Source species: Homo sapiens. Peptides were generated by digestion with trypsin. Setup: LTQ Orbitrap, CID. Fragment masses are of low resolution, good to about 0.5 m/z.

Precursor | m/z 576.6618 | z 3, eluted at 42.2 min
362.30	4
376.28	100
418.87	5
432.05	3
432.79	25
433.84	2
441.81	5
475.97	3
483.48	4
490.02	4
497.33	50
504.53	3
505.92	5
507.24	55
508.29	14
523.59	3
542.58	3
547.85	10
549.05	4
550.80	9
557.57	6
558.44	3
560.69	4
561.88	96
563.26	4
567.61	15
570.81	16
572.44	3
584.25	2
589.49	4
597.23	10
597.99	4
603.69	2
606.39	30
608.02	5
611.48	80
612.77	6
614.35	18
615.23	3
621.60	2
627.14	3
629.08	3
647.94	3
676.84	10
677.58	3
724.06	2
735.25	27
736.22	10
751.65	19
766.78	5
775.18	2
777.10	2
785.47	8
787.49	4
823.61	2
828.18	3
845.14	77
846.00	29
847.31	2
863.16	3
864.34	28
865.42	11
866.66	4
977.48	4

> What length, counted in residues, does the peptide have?
11 residues long.

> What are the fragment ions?
376.28 y1 or b5++, 432.79 y5++ or b6++, 497.33 b7++, 507.24 y2, 508.29 y2 isotope, 561.88 b8++, 570.81 prec-H2O+++, 606.39 y3, 611.48 b9++, 614.35 b4, 615.23 b4 isotope, 676.84 b10++, 735.25 y4, 736.22 y4 isotope, 864.34 y5 or b6, 977.48 y6

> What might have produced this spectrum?
- (tmt)-LAAEHLEEVMK(tmt), 0.99